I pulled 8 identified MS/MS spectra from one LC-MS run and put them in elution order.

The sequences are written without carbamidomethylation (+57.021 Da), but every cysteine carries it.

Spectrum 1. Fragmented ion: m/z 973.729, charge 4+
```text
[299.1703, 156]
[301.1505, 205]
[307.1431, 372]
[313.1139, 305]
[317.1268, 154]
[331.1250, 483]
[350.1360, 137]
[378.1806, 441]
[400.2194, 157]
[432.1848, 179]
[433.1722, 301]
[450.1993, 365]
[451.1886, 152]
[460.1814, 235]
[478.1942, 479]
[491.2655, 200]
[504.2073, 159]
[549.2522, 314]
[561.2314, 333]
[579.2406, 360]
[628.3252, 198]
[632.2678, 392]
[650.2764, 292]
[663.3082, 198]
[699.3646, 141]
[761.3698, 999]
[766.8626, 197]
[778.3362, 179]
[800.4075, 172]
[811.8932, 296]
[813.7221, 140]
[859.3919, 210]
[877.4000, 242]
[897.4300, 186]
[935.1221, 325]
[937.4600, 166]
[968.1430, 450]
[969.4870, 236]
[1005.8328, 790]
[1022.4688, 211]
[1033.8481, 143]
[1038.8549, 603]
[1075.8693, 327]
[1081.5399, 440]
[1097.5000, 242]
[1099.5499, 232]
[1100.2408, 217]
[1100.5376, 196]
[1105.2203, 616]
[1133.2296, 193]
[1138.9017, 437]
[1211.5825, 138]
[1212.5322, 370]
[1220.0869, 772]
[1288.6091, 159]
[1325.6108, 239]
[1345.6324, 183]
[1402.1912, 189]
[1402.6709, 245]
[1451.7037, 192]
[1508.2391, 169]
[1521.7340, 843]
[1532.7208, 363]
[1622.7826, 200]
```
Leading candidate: GASDFTAQVIVLNHPGQISNGYTPVLDCHTAHIACK
Certainty: 99%
Other candidates: none
Cleavages seen: 24 of 35; Precursor neutral mass: 3890.887 Da
Matched peaks:
```text
[299.1703, 156] int. AQV
[301.1505, 205] int. TAQ
[307.1431, 372] y(2)
[313.1139, 305] b(4)-H2O
[317.1268, 154] ?
[331.1250, 483] b(4)
[350.1360, 137] int. SDF
[378.1806, 441] y(3)
[400.2194, 157] int. TAQV
[432.1848, 179] ?
[433.1722, 301] ?
[450.1993, 365] a(5)
[451.1886, 152] ?
[460.1814, 235] b(5)-H2O
[478.1942, 479] b(5)
[491.2655, 200] y(4)
[504.2073, 159] ?
[549.2522, 314] y(9)(2+)
[561.2314, 333] b(6)-H2O
[579.2406, 360] b(6)
[628.3252, 198] y(5)
[632.2678, 392] b(7)-H2O
[650.2764, 292] b(7)
[663.3082, 198] y(11)(2+)
[699.3646, 141] y(6)
[761.3698, 999] y(13)(2+)
[766.8626, 197] ?
[778.3362, 179] b(8)
[800.4075, 172] y(7)
[811.8932, 296] y(14)(2+)
[813.7221, 140] y(22)(3+)
[859.3919, 210] b(9)-H2O
[877.4000, 242] b(9)
[897.4300, 186] y(24)(3+)
[935.1221, 325] y(25)(3+)
[937.4600, 166] y(8)
[968.1430, 450] y(26)(3+)
[969.4870, 236] parent-NH3(4+)
[1005.8328, 790] y(27)(3+)
[1022.4688, 211] y(18)(2+)
[1033.8481, 143] ?
[1038.8549, 603] y(28)(3+)
[1075.8693, 327] ?
[1081.5399, 440] y(29)(3+)
[1097.5000, 242] y(9)
[1099.5499, 232] ?
[1100.2408, 217] ?
[1100.5376, 196] ?
[1105.2203, 616] y(30)(3+)
[1133.2296, 193] ?
[1138.9017, 437] y(31)(3+)
[1211.5825, 138] y(22)-NH3(2+)
[1212.5322, 370] y(10)
[1220.0869, 772] y(22)(2+)
[1288.6091, 159] y(23)(2+)
[1325.6108, 239] y(11)
[1345.6324, 183] y(24)(2+)
[1402.1912, 189] y(25)(2+)
[1402.6709, 245] ?
[1451.7037, 192] y(26)(2+)
[1508.2391, 169] y(27)(2+)
[1521.7340, 843] y(13)
[1532.7208, 363] ?
[1622.7826, 200] y(14)
```

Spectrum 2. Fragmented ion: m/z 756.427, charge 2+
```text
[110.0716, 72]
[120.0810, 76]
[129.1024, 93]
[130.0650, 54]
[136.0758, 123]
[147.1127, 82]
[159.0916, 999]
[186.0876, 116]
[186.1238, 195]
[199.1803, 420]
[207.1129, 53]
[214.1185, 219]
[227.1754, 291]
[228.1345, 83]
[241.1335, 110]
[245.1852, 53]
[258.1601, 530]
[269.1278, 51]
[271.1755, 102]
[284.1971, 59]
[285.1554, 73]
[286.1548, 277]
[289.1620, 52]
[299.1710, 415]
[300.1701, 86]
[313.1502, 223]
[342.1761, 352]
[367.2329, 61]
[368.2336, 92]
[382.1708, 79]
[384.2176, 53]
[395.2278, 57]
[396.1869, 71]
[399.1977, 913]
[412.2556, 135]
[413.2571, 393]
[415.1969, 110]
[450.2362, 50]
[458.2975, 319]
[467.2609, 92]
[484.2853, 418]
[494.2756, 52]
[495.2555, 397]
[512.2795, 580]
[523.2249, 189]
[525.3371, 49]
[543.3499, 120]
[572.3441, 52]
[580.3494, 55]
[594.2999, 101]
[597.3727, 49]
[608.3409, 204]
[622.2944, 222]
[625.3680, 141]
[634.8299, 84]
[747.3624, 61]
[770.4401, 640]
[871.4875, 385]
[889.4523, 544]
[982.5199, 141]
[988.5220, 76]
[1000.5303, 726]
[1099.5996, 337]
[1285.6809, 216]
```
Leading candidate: LIWVETPTNPTLK
Certainty: 99%
Other candidates: none
Cleavages seen: 8 of 12; Precursor neutral mass: 1510.839 Da
Matched peaks:
```text
[110.0716, 72] ?
[120.0810, 76] ?
[129.1024, 93] y(1)-H2O
[130.0650, 54] ?
[136.0758, 123] ?
[147.1127, 82] y(1)
[159.0916, 999] W immonium
[186.0876, 116] ?
[186.1238, 195] ?
[199.1803, 420] a(2)
[207.1129, 53] ?
[214.1185, 219] ?
[227.1754, 291] b(2)
[228.1345, 83] ?
[241.1335, 110] ?
[245.1852, 53] ?
[258.1601, 530] ?
[269.1278, 51] ?
[271.1755, 102] ?
[284.1971, 59] ?
[285.1554, 73] ?
[286.1548, 277] ?
[289.1620, 52] ?
[299.1710, 415] ?
[300.1701, 86] ?
[313.1502, 223] int. PTN
[342.1761, 352] ?
[367.2329, 61] ?
[368.2336, 92] ?
[382.1708, 79] ?
[384.2176, 53] ?
[395.2278, 57] ?
[396.1869, 71] ?
[399.1977, 913] ?
[412.2556, 135] ?
[413.2571, 393] b(3)
[415.1969, 110] int. WVE
[450.2362, 50] ?
[458.2975, 319] y(4)
[467.2609, 92] ?
[484.2853, 418] ?
[494.2756, 52] ?
[495.2555, 397] ?
[512.2795, 580] ?
[523.2249, 189] ?
[525.3371, 49] ?
[543.3499, 120] ?
[572.3441, 52] y(5)
[580.3494, 55] ?
[594.2999, 101] ?
[597.3727, 49] ?
[608.3409, 204] ?
[622.2944, 222] ?
[625.3680, 141] ?
[634.8299, 84] y(11)-NH3(2+)
[747.3624, 61] ?
[770.4401, 640] y(7)
[871.4875, 385] y(8)
[889.4523, 544] ?
[982.5199, 141] y(9)-H2O
[988.5220, 76] ?
[1000.5303, 726] y(9)
[1099.5996, 337] y(10)
[1285.6809, 216] y(11)
```

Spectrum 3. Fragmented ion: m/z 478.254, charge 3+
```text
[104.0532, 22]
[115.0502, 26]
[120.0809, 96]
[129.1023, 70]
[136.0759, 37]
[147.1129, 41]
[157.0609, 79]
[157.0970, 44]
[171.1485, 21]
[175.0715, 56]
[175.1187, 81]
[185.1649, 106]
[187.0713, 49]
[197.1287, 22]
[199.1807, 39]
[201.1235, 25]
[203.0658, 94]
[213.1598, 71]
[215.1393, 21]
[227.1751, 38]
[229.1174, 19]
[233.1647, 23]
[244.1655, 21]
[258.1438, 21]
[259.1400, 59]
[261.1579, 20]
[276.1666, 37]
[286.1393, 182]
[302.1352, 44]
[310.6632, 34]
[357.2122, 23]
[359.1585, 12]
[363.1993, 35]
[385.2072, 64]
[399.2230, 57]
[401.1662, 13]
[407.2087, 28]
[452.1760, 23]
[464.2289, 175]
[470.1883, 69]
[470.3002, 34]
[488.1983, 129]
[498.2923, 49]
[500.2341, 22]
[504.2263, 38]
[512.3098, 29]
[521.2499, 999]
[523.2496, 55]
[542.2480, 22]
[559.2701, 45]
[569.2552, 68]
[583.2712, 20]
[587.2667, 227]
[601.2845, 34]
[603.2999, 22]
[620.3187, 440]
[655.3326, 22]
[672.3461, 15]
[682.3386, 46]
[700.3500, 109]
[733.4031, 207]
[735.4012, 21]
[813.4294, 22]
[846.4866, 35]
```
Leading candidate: SDVGEVILVGGMTR
Certainty: 99%
Other candidates: none
Cleavages seen: 12 of 13; Precursor neutral mass: 1431.740 Da
Matched peaks:
```text
[104.0532, 22] M immonium
[115.0502, 26] int. GG
[120.0809, 96] ?
[129.1023, 70] int. VG-CO
[136.0759, 37] ?
[147.1129, 41] ?
[157.0609, 79] ?
[157.0970, 44] int. VG
[171.1485, 21] ?
[175.0715, 56] a(2)
[175.1187, 81] y(1)
[185.1649, 106] int. VI-CO
[187.0713, 49] int. GE
[197.1287, 22] ?
[199.1807, 39] int. IL-CO
[201.1235, 25] int. EV-CO
[203.0658, 94] b(2)
[213.1598, 71] int. VI
[215.1393, 21] ?
[227.1751, 38] int. IL
[229.1174, 19] int. EV
[233.1647, 23] ?
[244.1655, 21] ?
[258.1438, 21] ?
[259.1400, 59] y(2)-NH3
[261.1579, 20] ?
[276.1666, 37] y(2)
[286.1393, 182] int. VGE
[302.1352, 44] b(3)
[310.6632, 34] y(6)(2+)
[357.2122, 23] ?
[359.1585, 12] b(4)
[363.1993, 35] ?
[385.2072, 64] int. VGEV
[399.2230, 57] int. GEVI
[401.1662, 13] int. DVGE
[407.2087, 28] y(3)
[452.1760, 23] ?
[464.2289, 175] y(4)
[470.1883, 69] b(5)-H2O
[470.3002, 34] ?
[488.1983, 129] b(5)
[498.2923, 49] ?
[500.2341, 22] ?
[504.2263, 38] y(5)-NH3
[512.3098, 29] ?
[521.2499, 999] y(5)
[523.2496, 55] ?
[542.2480, 22] ?
[559.2701, 45] a(6)
[569.2552, 68] b(6)-H2O
[583.2712, 20] ?
[587.2667, 227] b(6)
[601.2845, 34] ?
[603.2999, 22] ?
[620.3187, 440] y(6)
[655.3326, 22] ?
[672.3461, 15] ?
[682.3386, 46] b(7)-H2O
[700.3500, 109] b(7)
[733.4031, 207] y(7)
[735.4012, 21] ?
[813.4294, 22] b(8)
[846.4866, 35] y(8)
```

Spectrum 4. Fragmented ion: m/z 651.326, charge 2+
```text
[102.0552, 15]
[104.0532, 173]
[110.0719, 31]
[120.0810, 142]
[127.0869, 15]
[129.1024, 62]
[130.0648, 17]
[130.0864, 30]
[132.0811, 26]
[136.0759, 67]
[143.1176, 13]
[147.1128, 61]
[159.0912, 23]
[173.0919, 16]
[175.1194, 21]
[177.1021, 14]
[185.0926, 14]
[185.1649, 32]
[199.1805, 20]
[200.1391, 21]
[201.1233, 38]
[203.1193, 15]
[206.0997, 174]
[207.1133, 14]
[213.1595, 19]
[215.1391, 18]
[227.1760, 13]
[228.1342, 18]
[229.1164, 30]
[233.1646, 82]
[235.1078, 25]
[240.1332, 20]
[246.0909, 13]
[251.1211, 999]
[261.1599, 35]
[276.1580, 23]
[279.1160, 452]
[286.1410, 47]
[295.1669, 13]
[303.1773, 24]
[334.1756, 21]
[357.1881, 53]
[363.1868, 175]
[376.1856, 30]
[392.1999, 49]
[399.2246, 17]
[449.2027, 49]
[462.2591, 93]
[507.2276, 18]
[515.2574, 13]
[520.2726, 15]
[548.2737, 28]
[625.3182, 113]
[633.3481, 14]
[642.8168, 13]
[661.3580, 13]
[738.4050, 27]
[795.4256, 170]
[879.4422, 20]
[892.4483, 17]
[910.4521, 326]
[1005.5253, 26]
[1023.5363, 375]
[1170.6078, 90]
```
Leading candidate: MFLDGLYVSEK
Certainty: 99%
Other candidates: none
Cleavages seen: 10 of 10; Precursor neutral mass: 1300.637 Da
Matched peaks:
```text
[102.0552, 15] E immonium
[104.0532, 173] M immonium
[110.0719, 31] ?
[120.0810, 142] F immonium
[127.0869, 15] ?
[129.1024, 62] y(1)-H2O
[130.0648, 17] ?
[130.0864, 30] y(1)-NH3
[132.0811, 26] ?
[136.0759, 67] Y immonium
[143.1176, 13] ?
[147.1128, 61] y(1)
[159.0912, 23] ?
[173.0919, 16] ?
[175.1194, 21] ?
[177.1021, 14] ?
[185.0926, 14] ?
[185.1649, 32] ?
[199.1805, 20] ?
[200.1391, 21] ?
[201.1233, 38] int. LD-CO
[203.1193, 15] ?
[206.0997, 174] ?
[207.1133, 14] ?
[213.1595, 19] ?
[215.1391, 18] ?
[227.1760, 13] ?
[228.1342, 18] ?
[229.1164, 30] int. LD
[233.1646, 82] int. FL-CO
[235.1078, 25] ?
[240.1332, 20] ?
[246.0909, 13] ?
[251.1211, 999] a(2)
[261.1599, 35] int. FL
[276.1580, 23] y(2)
[279.1160, 452] b(2)
[286.1410, 47] int. LDG
[295.1669, 13] ?
[303.1773, 24] ?
[334.1756, 21] int. GLY
[357.1881, 53] ?
[363.1868, 175] y(3)
[376.1856, 30] int. FLD
[392.1999, 49] b(3)
[399.2246, 17] int. LDGL
[449.2027, 49] int. DGLY
[462.2591, 93] y(4)
[507.2276, 18] b(4)
[515.2574, 13] ?
[520.2726, 15] ?
[548.2737, 28] ?
[625.3182, 113] y(5)
[633.3481, 14] ?
[642.8168, 13] parent-NH3(2+)
[661.3580, 13] ?
[738.4050, 27] y(6)
[795.4256, 170] y(7)
[879.4422, 20] ?
[892.4483, 17] y(8)-H2O
[910.4521, 326] y(8)
[1005.5253, 26] y(9)-H2O
[1023.5363, 375] y(9)
[1170.6078, 90] y(10)
```

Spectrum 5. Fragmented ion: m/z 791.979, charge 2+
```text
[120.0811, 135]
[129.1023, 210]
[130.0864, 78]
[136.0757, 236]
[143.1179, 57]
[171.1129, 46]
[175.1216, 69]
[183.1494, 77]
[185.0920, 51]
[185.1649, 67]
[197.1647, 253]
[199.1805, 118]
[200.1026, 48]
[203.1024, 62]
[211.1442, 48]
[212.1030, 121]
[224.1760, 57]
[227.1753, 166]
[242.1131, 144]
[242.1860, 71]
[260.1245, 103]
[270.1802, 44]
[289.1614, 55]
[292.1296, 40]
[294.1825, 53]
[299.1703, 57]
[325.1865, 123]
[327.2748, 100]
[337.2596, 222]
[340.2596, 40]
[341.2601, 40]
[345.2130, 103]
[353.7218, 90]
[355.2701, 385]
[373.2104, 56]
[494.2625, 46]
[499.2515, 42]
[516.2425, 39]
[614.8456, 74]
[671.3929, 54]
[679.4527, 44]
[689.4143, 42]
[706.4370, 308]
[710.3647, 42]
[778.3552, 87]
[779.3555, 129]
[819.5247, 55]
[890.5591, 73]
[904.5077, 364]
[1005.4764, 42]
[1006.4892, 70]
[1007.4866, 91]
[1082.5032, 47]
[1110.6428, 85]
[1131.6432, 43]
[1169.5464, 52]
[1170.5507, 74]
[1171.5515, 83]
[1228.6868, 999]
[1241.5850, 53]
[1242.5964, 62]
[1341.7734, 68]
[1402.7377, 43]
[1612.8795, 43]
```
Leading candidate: KLIPNIPFQMLLR
Certainty: 90%
Other candidates: none
Cleavages seen: 5 of 12; Precursor neutral mass: 1581.943 Da
Matched peaks:
```text
[120.0811, 135] F immonium
[129.1023, 210] ?
[130.0864, 78] ?
[136.0757, 236] ?
[143.1179, 57] ?
[171.1129, 46] ?
[175.1216, 69] y(1)
[183.1494, 77] ?
[185.0920, 51] ?
[185.1649, 67] ?
[197.1647, 253] ?
[199.1805, 118] ?
[200.1026, 48] ?
[203.1024, 62] ?
[211.1442, 48] ?
[212.1030, 121] ?
[224.1760, 57] b(2)-H2O
[227.1753, 166] ?
[242.1131, 144] ?
[242.1860, 71] b(2)
[260.1245, 103] ?
[270.1802, 44] ?
[289.1614, 55] ?
[292.1296, 40] ?
[294.1825, 53] ?
[299.1703, 57] ?
[325.1865, 123] int. IPN
[327.2748, 100] a(3)
[337.2596, 222] b(3)-H2O
[340.2596, 40] ?
[341.2601, 40] ?
[345.2130, 103] ?
[353.7218, 90] ?
[355.2701, 385] b(3)
[373.2104, 56] ?
[494.2625, 46] ?
[499.2515, 42] ?
[516.2425, 39] ?
[614.8456, 74] y(10)(2+)
[671.3929, 54] y(11)(2+)
[679.4527, 44] b(6)
[689.4143, 42] ?
[706.4370, 308] ?
[710.3647, 42] ?
[778.3552, 87] ?
[779.3555, 129] ?
[819.5247, 55] ?
[890.5591, 73] ?
[904.5077, 364] y(7)
[1005.4764, 42] ?
[1006.4892, 70] ?
[1007.4866, 91] ?
[1082.5032, 47] ?
[1110.6428, 85] ?
[1131.6432, 43] y(9)
[1169.5464, 52] ?
[1170.5507, 74] ?
[1171.5515, 83] ?
[1228.6868, 999] y(10)
[1241.5850, 53] ?
[1242.5964, 62] ?
[1341.7734, 68] y(11)
[1402.7377, 43] ?
[1612.8795, 43] ?
```

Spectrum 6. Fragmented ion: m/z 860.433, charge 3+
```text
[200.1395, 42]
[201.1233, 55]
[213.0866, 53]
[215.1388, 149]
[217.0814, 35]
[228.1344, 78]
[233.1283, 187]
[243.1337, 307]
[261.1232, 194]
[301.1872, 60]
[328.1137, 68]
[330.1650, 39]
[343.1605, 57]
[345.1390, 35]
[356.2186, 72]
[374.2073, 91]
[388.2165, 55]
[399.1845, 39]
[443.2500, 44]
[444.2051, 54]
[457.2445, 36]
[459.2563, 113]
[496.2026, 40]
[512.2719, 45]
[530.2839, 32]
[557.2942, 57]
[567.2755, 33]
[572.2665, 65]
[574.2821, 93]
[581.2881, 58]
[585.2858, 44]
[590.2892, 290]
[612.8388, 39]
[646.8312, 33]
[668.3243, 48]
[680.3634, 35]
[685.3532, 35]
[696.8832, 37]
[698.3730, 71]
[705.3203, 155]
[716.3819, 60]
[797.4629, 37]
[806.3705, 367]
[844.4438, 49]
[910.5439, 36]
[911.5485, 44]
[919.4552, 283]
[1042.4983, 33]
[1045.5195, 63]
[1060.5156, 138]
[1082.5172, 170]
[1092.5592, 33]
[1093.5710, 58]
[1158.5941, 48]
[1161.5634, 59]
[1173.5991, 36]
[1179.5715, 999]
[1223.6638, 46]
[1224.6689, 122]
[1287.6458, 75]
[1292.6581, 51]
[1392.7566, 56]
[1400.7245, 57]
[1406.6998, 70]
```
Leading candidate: IELSSSVQTDINLPYLTMDASGPK
Certainty: 99%
Other candidates: none
Cleavages seen: 18 of 23; Precursor neutral mass: 2578.277 Da
Matched peaks:
```text
[200.1395, 42] int. VQ-CO
[201.1233, 55] int. LS
[213.0866, 53] ?
[215.1388, 149] a(2)
[217.0814, 35] int. TD
[228.1344, 78] int. VQ
[233.1283, 187] int. PY-CO
[243.1337, 307] b(2)
[261.1232, 194] int. PY
[301.1872, 60] y(3)
[328.1137, 68] ?
[330.1650, 39] int. ELS
[343.1605, 57] int. DIN
[345.1390, 35] int. QTD
[356.2186, 72] b(3)
[374.2073, 91] int. LPY
[388.2165, 55] y(4)
[399.1845, 39] ?
[443.2500, 44] b(4)
[444.2051, 54] ?
[457.2445, 36] ?
[459.2563, 113] y(5)
[496.2026, 40] ?
[512.2719, 45] b(5)-H2O
[530.2839, 32] b(5)
[557.2942, 57] ?
[567.2755, 33] ?
[572.2665, 65] ?
[574.2821, 93] y(6)
[581.2881, 58] y(11)-H2O(2+)
[585.2858, 44] ?
[590.2892, 290] y(11)(2+)
[612.8388, 39] ?
[646.8312, 33] y(12)(2+)
[668.3243, 48] ?
[680.3634, 35] ?
[685.3532, 35] ?
[696.8832, 37] ?
[698.3730, 71] b(7)-H2O
[705.3203, 155] y(7)
[716.3819, 60] b(7)
[797.4629, 37] ?
[806.3705, 367] y(8)
[844.4438, 49] b(8)
[910.5439, 36] ?
[911.5485, 44] ?
[919.4552, 283] y(9)
[1042.4983, 33] b(10)-H2O
[1045.5195, 63] ?
[1060.5156, 138] b(10)
[1082.5172, 170] y(10)
[1092.5592, 33] ?
[1093.5710, 58] ?
[1158.5941, 48] ?
[1161.5634, 59] y(11)-H2O
[1173.5991, 36] b(11)
[1179.5715, 999] y(11)
[1223.6638, 46] ?
[1224.6689, 122] ?
[1287.6458, 75] b(12)
[1292.6581, 51] y(12)
[1392.7566, 56] ?
[1400.7245, 57] b(13)
[1406.6998, 70] y(13)
```

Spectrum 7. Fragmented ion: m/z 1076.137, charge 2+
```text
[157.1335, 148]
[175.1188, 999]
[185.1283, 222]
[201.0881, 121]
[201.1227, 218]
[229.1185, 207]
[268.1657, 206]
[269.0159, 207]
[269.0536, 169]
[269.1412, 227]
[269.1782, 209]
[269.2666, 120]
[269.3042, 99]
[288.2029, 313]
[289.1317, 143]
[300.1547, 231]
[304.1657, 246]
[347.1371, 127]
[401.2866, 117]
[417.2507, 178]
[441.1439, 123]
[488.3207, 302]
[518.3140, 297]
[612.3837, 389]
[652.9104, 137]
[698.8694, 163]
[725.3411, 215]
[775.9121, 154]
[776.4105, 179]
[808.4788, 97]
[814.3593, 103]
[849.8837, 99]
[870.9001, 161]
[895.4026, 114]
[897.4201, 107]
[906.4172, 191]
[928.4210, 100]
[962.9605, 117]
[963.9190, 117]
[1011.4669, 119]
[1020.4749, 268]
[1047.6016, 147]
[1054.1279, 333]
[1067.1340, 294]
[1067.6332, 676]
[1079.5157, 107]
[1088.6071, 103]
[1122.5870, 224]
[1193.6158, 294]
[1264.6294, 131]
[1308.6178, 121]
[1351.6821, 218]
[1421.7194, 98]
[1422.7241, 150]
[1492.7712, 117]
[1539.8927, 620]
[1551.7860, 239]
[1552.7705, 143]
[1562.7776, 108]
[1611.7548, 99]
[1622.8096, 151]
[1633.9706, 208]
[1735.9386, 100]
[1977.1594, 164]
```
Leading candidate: LTALGRPQLLLQLSEVIMR
Certainty: 90%
Other candidates: none
Cleavages seen: 5 of 18; Precursor neutral mass: 2150.259 Da
Matched peaks:
```text
[157.1335, 148] ?
[175.1188, 999] y(1)
[185.1283, 222] ?
[201.0881, 121] ?
[201.1227, 218] ?
[229.1185, 207] ?
[268.1657, 206] b(3)-H2O
[269.0159, 207] ?
[269.0536, 169] ?
[269.1412, 227] ?
[269.1782, 209] ?
[269.2666, 120] ?
[269.3042, 99] ?
[288.2029, 313] ?
[289.1317, 143] y(2)-NH3
[300.1547, 231] ?
[304.1657, 246] ?
[347.1371, 127] ?
[401.2866, 117] ?
[417.2507, 178] ?
[441.1439, 123] ?
[488.3207, 302] ?
[518.3140, 297] y(4)
[612.3837, 389] b(6)
[652.9104, 137] b(12)(2+)
[698.8694, 163] ?
[725.3411, 215] ?
[775.9121, 154] ?
[776.4105, 179] ?
[808.4788, 97] b(15)-H2O(2+)
[814.3593, 103] ?
[849.8837, 99] ?
[870.9001, 161] ?
[895.4026, 114] ?
[897.4201, 107] ?
[906.4172, 191] ?
[928.4210, 100] ?
[962.9605, 117] ?
[963.9190, 117] ?
[1011.4669, 119] ?
[1020.4749, 268] ?
[1047.6016, 147] ?
[1054.1279, 333] ?
[1067.1340, 294] parent-H2O(2+)
[1067.6332, 676] parent-NH3(2+)
[1079.5157, 107] ?
[1088.6071, 103] y(9)
[1122.5870, 224] ?
[1193.6158, 294] ?
[1264.6294, 131] ?
[1308.6178, 121] ?
[1351.6821, 218] ?
[1421.7194, 98] ?
[1422.7241, 150] ?
[1492.7712, 117] ?
[1539.8927, 620] y(13)
[1551.7860, 239] ?
[1552.7705, 143] ?
[1562.7776, 108] ?
[1611.7548, 99] ?
[1622.8096, 151] ?
[1633.9706, 208] b(15)
[1735.9386, 100] ?
[1977.1594, 164] b(18)
```

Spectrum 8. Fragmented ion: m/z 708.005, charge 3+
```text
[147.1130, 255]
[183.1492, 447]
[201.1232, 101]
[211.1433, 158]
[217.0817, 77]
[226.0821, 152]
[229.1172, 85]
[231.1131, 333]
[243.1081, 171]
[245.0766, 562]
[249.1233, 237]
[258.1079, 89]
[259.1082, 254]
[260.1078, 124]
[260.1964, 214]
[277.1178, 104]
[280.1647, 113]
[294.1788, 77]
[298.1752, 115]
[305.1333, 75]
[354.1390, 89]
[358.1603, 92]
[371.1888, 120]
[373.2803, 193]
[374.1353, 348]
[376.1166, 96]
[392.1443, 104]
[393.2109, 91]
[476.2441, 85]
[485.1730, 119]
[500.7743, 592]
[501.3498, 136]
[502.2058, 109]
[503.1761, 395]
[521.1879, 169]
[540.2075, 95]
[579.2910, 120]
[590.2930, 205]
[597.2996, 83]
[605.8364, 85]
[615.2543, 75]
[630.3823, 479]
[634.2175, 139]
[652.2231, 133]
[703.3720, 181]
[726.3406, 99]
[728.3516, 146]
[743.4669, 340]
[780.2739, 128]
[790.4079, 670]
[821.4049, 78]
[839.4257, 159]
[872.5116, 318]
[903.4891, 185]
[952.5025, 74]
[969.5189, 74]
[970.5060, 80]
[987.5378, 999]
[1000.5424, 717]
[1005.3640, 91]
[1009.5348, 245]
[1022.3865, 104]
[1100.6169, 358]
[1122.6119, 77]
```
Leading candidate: EFDEMQNQLDEIEQLLK
Certainty: 99%
Other candidates: none
Cleavages seen: 12 of 16; Precursor neutral mass: 2120.993 Da
Matched peaks:
```text
[147.1130, 255] y(1)
[183.1492, 447] ?
[201.1232, 101] int. LD-CO
[211.1433, 158] ?
[217.0817, 77] int. DE-CO
[226.0821, 152] ?
[229.1172, 85] int. LD
[231.1131, 333] ?
[243.1081, 171] int. QN
[245.0766, 562] int. DE
[249.1233, 237] a(2)
[258.1079, 89] int. EQ
[259.1082, 254] b(2)-H2O
[260.1078, 124] int. MQ
[260.1964, 214] y(2)
[277.1178, 104] b(2)
[280.1647, 113] ?
[294.1788, 77] ?
[298.1752, 115] ?
[305.1333, 75] ?
[354.1390, 89] ?
[358.1603, 92] int. LDE
[371.1888, 120] int. IEQ
[373.2803, 193] y(3)
[374.1353, 348] b(3)-H2O
[376.1166, 96] int. DEM
[392.1443, 104] b(3)
[393.2109, 91] ?
[476.2441, 85] ?
[485.1730, 119] ?
[500.7743, 592] ?
[501.3498, 136] ?
[502.2058, 109] int. MQNQ
[503.1761, 395] b(4)-H2O
[521.1879, 169] b(4)
[540.2075, 95] ?
[579.2910, 120] ?
[590.2930, 205] ?
[597.2996, 83] ?
[605.8364, 85] y(10)-H2O(2+)
[615.2543, 75] ?
[630.3823, 479] y(5)
[634.2175, 139] b(5)-H2O
[652.2231, 133] b(5)
[703.3720, 181] ?
[726.3406, 99] ?
[728.3516, 146] ?
[743.4669, 340] y(6)
[780.2739, 128] ?
[790.4079, 670] ?
[821.4049, 78] ?
[839.4257, 159] ?
[872.5116, 318] y(7)
[903.4891, 185] ?
[952.5025, 74] ?
[969.5189, 74] y(8)-H2O
[970.5060, 80] y(8)-NH3
[987.5378, 999] y(8)
[1000.5424, 717] ?
[1005.3640, 91] b(8)-NH3
[1009.5348, 245] ?
[1022.3865, 104] b(8)
[1100.6169, 358] y(9)
[1122.6119, 77] ?
```

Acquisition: Derived from Psylliodes chrysocephalus. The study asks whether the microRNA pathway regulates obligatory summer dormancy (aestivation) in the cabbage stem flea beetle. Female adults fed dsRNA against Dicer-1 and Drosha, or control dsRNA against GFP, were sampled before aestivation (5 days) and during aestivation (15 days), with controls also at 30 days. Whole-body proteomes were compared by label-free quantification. Conditions of this sample: material: whole body, adult females (pool of 4). Cleavage enzyme: trypsin. Mass spectrometer: Q Exactive. Fragmentation method: HCD.